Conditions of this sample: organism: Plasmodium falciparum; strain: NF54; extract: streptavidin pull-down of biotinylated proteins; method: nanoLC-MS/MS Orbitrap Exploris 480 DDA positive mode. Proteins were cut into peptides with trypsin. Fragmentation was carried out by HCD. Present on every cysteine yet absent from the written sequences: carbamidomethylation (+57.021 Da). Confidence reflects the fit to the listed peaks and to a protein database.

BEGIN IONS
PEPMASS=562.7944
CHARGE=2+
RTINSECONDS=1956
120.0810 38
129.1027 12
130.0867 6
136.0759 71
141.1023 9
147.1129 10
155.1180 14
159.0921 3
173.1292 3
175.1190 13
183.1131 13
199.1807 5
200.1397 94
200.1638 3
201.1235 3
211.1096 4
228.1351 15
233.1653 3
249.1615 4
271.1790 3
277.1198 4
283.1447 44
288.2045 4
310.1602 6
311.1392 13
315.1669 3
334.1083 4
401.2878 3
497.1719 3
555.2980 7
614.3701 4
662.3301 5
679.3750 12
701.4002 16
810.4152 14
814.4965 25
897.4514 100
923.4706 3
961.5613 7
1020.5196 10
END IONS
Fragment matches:
y(1) +R	175.1190
y(2) +L	288.2045
y(3) +I	401.2878
y(5) +DY	679.3750
y(6) +M	810.4152
y(7) +S	897.4514
b(2) +NI	228.1351
b(3) +S	315.1669
y(2)-NH3	271.1790
b(2)-NH3	211.1096
a(2)	200.1397
int(IS-CO)	173.1292
int(IS-H2O)	183.1131
int(IS)	201.1235
int(SMD)	334.1083
int(SMDY)	497.1719
Imm-Y	136.0759
Candidate peptides:
* NISMDYILR (prob. 99%)
Mods: none
Molecular formula: C49H81N13O15S
Intensity explained: 59%
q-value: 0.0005
Residues the ladder does not order: N1-I2, D5-Y6